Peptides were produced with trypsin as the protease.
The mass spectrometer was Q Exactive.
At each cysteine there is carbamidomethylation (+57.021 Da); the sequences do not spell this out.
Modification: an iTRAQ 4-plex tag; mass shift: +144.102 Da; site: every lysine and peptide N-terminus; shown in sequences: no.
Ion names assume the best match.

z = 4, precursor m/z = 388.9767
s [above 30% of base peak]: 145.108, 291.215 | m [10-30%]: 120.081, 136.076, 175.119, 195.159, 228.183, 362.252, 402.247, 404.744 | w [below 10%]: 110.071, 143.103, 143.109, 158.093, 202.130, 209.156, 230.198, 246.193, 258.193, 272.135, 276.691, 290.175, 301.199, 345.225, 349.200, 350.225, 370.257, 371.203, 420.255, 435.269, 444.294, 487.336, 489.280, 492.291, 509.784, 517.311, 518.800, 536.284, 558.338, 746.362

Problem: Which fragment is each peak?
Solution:
y(1) 291.215
y(2) 420.255
y(3) 517.311
b(1) 258.193
b(3) 536.284
b(4)++ 404.744
b(6)++ 518.800
y(2)-H2O 402.247
a(1) 230.198
imm(Y) 136.076
intact tag 145.108

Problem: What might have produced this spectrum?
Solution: LYDKIDPEK [90%]